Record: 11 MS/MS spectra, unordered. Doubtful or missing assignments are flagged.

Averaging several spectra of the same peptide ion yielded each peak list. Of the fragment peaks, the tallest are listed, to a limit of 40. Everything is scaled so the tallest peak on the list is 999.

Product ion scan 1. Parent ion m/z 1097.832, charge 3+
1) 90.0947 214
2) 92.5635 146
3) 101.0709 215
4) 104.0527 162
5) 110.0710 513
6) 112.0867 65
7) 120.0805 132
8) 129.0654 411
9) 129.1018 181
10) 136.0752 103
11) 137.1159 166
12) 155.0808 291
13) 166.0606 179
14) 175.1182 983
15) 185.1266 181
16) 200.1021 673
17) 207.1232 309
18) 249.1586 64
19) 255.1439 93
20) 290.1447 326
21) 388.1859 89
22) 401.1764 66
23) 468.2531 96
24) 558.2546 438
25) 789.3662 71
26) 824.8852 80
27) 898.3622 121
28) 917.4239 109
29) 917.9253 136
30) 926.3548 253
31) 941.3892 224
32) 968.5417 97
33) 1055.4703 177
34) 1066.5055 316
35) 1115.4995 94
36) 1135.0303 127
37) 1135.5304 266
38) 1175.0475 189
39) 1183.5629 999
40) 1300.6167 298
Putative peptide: GAAMGCSNPHPHGQIWANSFLPNEAEREDR
Assignment confidence: 0.90
Formula: C139H207N45O45S2
Theoretical neutral mass: 3290.4734 Da
Matched intensity: 72%
Protein match: Galactose-1-phosphate uridylyltransferase (galT, P09148)
Fragment annotation: 101.0709 = a2, 104.0527 = immonium M, 110.0710 = immonium H, 112.0867 = immonium R-NH3, 120.0805 = immonium F, 129.0654 = b2, 175.1182 = y1, 200.1021 = b3, 290.1447 = y2, 388.1859 = y6²⁺, 401.1764 = y3-H2O, 558.2546 = y9²⁺, 898.3622 = a10, 917.4239 = y15²⁺, 917.9253 = y15²⁺+i, 926.3548 = b10, 1066.5055 = y18²⁺, 1115.4995 = y9, 1135.0303 = y19²⁺, 1135.5304 = y19²⁺+i, 1175.0475 = y20-NH3²⁺, 1183.5629 = y20²⁺, 1300.6167 = y22²⁺

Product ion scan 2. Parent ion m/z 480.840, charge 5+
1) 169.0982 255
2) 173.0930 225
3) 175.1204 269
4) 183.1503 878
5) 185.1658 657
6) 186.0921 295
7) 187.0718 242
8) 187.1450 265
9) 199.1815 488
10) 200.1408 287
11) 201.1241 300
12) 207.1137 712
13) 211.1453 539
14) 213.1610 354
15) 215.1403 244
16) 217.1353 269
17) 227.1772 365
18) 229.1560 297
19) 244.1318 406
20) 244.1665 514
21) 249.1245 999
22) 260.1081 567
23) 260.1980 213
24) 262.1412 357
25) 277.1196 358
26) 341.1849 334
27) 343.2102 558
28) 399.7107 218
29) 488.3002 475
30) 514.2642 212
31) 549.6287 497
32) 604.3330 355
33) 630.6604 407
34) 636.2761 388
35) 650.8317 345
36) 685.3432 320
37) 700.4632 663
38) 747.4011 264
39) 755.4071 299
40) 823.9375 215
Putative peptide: FEAYGWHVIRDIDGHDAASIK
Assignment confidence: 0.90
Formula: C109H158N30O32
Theoretical neutral mass: 2399.1658 Da
Matched intensity: 24%
Protein match: Transketolase 1 (tktA, P27302)
Fragment annotation: 201.1241 = y4-NH3²⁺, 249.1245 = a2, 260.1980 = y2, 277.1196 = b2, 399.7107 = y8²⁺, 549.6287 = y15³⁺, 604.3330 = y6, 630.6604 = y17³⁺, 755.4071 = y14²⁺, 823.9375 = y15²⁺

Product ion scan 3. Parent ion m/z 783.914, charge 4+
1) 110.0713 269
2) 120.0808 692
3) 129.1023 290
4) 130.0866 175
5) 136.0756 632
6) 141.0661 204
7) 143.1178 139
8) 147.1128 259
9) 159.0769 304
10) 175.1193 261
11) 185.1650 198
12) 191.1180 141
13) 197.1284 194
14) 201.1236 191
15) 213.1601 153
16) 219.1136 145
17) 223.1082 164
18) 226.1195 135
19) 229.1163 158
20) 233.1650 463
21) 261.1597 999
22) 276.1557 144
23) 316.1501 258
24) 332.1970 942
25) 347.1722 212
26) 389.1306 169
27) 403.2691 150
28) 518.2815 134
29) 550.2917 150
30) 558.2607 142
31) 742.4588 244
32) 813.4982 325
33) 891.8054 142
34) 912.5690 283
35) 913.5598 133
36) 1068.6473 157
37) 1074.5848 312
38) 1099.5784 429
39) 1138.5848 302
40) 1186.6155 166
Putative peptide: FAQLPLAN(+0.98)HPQITVVDGGDERADSVLAGLK
Assignment confidence: 0.60
Fragment annotation: 110.0713 = immonium H, 120.0808 = immonium F, 129.1023 = y1-H2O, 130.0866 = y1-NH3, 147.1128 = y1, 191.1180 = a2, 219.1136 = b2, 347.1722 = b3, 891.8054 = y26³⁺

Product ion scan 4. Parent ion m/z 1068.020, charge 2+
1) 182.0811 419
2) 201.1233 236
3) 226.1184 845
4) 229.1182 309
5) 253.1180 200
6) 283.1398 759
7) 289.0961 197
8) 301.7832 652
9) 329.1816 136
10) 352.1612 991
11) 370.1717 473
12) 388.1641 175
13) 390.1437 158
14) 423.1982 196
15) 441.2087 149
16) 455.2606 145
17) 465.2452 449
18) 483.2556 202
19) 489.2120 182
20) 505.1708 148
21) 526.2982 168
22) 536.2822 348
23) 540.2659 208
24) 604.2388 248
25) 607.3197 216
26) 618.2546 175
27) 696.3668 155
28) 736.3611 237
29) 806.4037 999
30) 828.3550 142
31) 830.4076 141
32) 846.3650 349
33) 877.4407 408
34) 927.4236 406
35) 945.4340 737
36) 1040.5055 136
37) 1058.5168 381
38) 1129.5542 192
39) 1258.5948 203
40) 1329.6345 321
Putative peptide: EVLDTC(+57.02)QVIAEAPQGSIAAY
Assignment confidence: 0.90
Formula: C92H147N23O33S
Theoretical neutral mass: 2134.0252 Da
Matched intensity: 68%
Protein match: Phosphoenolpyruvate carboxylase (ppc, P00864)
Fragment annotation: 182.0811 = y1, 201.1233 = a2, 226.1184 = internal PQ, 229.1182 = b2, 253.1180 = y2, 283.1398 = internal PQG, 289.0961 = internal C(+57.02)Q, 329.1816 = internal GSIA, 370.1717 = internal PQGS, 388.1641 = internal C(+57.02)QV, 390.1437 = internal TC(+57.02)Q, 483.2556 = internal PQGSI, 489.2120 = internal TC(+57.02)QV, 505.1708 = internal DTC(+57.02)Q, 540.2659 = b5-H2O, 806.4037 = y8, 828.3550 = b7-H2O, 846.3650 = b7, 877.4407 = y9, 927.4236 = b8-H2O, 945.4340 = b8, 1040.5055 = b9-H2O, 1058.5168 = b9, 1129.5542 = b10, 1258.5948 = b11, 1329.6345 = b12

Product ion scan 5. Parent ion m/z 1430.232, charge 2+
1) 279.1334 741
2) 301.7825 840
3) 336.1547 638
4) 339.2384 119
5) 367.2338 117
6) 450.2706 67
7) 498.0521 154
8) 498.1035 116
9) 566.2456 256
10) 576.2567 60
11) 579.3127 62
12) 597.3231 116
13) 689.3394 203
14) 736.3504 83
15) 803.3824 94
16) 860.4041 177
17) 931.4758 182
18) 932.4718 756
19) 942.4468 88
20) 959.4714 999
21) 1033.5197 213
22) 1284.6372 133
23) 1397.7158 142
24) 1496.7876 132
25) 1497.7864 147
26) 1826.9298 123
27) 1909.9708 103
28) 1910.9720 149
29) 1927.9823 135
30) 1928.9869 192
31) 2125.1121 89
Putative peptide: FYQHLNGVPEVIVSSGVTPVGITEGPY
Assignment confidence: 0.99
Formula: C132H199N31O40
Theoretical neutral mass: 2858.4491 Da
Matched intensity: 81%
Fragment annotation: 279.1334 = y2, 336.1547 = y3, 367.2338 = internal PVGI, 566.2456 = y5, 576.2567 = b4, 597.3231 = internal PVGITE, 689.3394 = b5, 736.3504 = y7, 803.3824 = b6, 860.4041 = b7, 931.4758 = a8, 932.4718 = y9, 942.4468 = b8-NH3, 959.4714 = b8, 1033.5197 = y10, 1284.6372 = b11, 1397.7158 = b12, 1496.7876 = b13, 1497.7864 = b13+i, 1826.9298 = b17, 1909.9708 = b18-H2O, 1910.9720 = b18-NH3, 1927.9823 = b18, 1928.9869 = b18+i

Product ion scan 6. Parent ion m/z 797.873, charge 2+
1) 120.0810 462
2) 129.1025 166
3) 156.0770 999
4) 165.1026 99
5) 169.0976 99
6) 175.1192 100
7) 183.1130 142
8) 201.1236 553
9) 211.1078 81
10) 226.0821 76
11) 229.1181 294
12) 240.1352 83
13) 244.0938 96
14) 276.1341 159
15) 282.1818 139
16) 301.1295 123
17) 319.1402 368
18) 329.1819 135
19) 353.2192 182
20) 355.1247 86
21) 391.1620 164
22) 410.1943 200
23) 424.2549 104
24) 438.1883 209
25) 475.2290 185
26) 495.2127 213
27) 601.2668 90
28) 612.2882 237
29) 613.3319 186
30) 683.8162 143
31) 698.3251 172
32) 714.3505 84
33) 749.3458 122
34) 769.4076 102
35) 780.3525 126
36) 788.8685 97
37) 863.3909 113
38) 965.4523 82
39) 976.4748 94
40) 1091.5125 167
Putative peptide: EVFQDLNHHGVYH
Assignment confidence: 0.99
Formula: C72H99N21O21
Theoretical neutral mass: 1593.7324 Da
Matched intensity: 62%
Protein match: Uncharacterized protein YbeL (ybeL, P0AAT9)
Fragment annotation: 120.0810 = immonium F, 156.0770 = y1, 201.1236 = a2, 211.1078 = b2-H2O, 229.1181 = b2, 244.0938 = internal QD, 276.1341 = internal FQ, 301.1295 = y2-H2O, 319.1402 = y2, 391.1620 = internal FQD, 475.2290 = y4, 601.2668 = b5-H2O, 612.2882 = y5, 683.8162 = y11²⁺, 714.3505 = b6-H2O, 749.3458 = y6, 788.8685 = parent-H2O²⁺, 863.3909 = y7, 965.4523 = b8-H2O, 976.4748 = y8

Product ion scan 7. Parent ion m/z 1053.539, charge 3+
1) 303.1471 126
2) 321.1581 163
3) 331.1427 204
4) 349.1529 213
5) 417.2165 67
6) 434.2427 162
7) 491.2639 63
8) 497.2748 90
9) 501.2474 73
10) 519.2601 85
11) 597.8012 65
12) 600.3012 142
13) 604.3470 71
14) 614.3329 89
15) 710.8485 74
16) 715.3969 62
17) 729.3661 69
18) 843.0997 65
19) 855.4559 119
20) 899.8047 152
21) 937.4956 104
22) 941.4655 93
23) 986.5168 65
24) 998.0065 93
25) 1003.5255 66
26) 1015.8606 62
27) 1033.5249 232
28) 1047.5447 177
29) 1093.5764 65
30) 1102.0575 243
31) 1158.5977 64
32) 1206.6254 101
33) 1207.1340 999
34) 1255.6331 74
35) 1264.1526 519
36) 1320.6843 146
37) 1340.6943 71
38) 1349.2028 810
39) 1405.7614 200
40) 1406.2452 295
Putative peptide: GGSFIGLNPIHALYLANPESASPYSPSSRR
Assignment confidence: 0.90
Formula: C141H216N40O43
Theoretical neutral mass: 3157.5945 Da
Matched intensity: 71%
Fragment annotation: 321.1581 = a4, 331.1427 = b4-H2O, 349.1529 = b4, 491.2639 = a6, 501.2474 = b6-H2O, 519.2601 = b6, 597.8012 = y11²⁺, 614.3329 = b7-H2O, 710.8485 = y13²⁺, 729.3661 = b8-NH3, 941.4655 = y17²⁺, 986.5168 = y27³⁺, 998.0065 = y18²⁺, 1033.5249 = y19²⁺, 1047.5447 = parent-H2O³⁺, 1102.0575 = y20²⁺, 1158.5977 = y21²⁺, 1207.1340 = y22²⁺, 1255.6331 = y23-NH3²⁺, 1264.1526 = y23²⁺, 1320.6843 = y24²⁺, 1340.6943 = y25-NH3²⁺, 1349.2028 = y25²⁺

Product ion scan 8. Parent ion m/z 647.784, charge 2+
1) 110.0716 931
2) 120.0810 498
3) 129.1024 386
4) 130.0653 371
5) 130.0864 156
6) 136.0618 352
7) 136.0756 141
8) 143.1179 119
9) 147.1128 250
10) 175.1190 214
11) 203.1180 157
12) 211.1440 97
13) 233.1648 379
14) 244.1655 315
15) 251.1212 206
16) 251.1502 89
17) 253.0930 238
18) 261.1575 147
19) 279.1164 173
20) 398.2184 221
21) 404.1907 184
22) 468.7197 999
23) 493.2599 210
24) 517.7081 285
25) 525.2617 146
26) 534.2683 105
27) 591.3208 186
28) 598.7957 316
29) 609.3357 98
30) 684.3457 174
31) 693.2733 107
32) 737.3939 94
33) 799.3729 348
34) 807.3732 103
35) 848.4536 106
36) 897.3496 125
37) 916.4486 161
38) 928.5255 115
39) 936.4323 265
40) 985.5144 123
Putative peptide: FLHDGQWS(+79.97)PK
Assignment confidence: 0.99
Formula: C57H80N15O18P
Theoretical neutral mass: 1293.5543 Da
Matched intensity: 65%
Protein match: Threonine synthase (thrC, P00934)
Fragment annotation: 110.0716 = immonium H, 120.0810 = immonium F, 129.1024 = y1-H2O, 130.0864 = y1-NH3, 147.1128 = y1, 233.1648 = a2, 244.1655 = y2, 251.1502 = internal LH, 253.0930 = internal HD, 261.1575 = b2, 398.2184 = b3, 468.7197 = y8-H3PO4²⁺, 517.7081 = y8²⁺, 525.2617 = y9-H3PO4²⁺, 598.7957 = parent-H3PO4²⁺, 684.3457 = y6-H3PO4, 799.3729 = y7-H3PO4, 897.3496 = y7, 936.4323 = y8-H3PO4

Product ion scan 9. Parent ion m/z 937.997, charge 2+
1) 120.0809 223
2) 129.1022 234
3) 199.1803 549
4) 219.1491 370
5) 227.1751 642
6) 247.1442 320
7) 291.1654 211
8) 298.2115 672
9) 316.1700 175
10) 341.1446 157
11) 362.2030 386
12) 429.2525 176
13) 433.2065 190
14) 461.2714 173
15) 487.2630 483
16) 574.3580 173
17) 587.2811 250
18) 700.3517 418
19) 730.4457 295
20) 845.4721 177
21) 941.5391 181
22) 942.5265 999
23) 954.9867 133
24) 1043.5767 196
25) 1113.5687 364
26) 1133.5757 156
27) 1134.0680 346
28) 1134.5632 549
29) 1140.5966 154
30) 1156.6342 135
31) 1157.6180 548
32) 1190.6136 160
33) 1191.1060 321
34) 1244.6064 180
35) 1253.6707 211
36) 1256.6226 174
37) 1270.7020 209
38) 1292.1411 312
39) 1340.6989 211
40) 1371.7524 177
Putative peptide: FVADATINTPN(+0.98)GVLVASGK
Assignment confidence: 0.99
Formula: C83H135N21O28
Theoretical neutral mass: 1873.9785 Da
Matched intensity: 46%
Protein match: Ribosome-associated inhibitor A (raiA, P0AD49)
Fragment annotation: 120.0809 = immonium F, 129.1022 = y1-H2O, 219.1491 = a2, 247.1442 = b2, 291.1654 = y3, 362.2030 = y4, 433.2065 = b4, 461.2714 = y5, 574.3580 = y6, 587.2811 = b6-H2O, 730.4457 = y8, 845.4721 = y9, 942.5265 = y10, 1043.5767 = y11, 1140.5966 = y12-NH3, 1157.6180 = y12, 1253.6707 = y13-NH3, 1270.7020 = y13, 1371.7524 = y14

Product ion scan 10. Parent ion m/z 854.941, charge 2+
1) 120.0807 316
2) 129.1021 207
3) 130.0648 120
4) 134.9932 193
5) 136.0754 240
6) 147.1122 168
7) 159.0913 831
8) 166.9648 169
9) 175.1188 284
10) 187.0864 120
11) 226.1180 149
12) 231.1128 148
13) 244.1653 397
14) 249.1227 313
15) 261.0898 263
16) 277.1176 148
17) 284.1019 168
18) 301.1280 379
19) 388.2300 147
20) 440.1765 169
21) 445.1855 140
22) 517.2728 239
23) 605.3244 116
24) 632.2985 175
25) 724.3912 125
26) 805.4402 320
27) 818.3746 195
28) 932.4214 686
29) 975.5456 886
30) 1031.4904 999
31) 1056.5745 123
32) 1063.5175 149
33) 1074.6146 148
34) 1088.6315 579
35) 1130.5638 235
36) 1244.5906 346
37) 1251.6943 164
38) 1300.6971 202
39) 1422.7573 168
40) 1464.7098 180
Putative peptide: GDIGN(+0.98)YLGLTVETISR
Assignment confidence: 0.90
Formula: C74H121N19O27
Theoretical neutral mass: 1707.8679 Da
Matched intensity: 25%
Protein match: Fumarate and nitrate reduction regulatory protein (fnr, P0A9E5)
Fragment annotation: 136.0754 = immonium Y, 175.1188 = y1, 440.1765 = b5-H2O, 605.3244 = y5, 805.4402 = y7, 975.5456 = y9, 1088.6315 = y10, 1251.6943 = y11

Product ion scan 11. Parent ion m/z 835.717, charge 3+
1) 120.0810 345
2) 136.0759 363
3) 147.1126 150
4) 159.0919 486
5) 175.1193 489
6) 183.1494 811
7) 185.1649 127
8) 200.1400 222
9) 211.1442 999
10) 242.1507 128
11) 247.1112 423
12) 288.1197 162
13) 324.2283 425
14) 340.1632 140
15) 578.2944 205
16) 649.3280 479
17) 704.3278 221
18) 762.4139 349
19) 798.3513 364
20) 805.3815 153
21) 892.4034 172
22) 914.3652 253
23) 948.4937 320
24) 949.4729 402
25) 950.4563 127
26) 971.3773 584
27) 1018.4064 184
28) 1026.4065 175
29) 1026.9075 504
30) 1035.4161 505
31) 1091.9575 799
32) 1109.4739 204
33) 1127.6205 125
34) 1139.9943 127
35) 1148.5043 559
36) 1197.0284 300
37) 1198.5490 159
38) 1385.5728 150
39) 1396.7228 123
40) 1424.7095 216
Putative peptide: GAYEMAYSQQEN(+0.98)ALWLATSQSR
Assignment confidence: 0.60
Fragment annotation: 136.0759 = immonium Y, 159.0919 = immonium W, 175.1193 = y1, 578.2944 = y5, 649.3280 = y6, 762.4139 = y7, 948.4937 = y8

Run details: The sample comes from Escherichia coli. Fragmentation technique: HCD.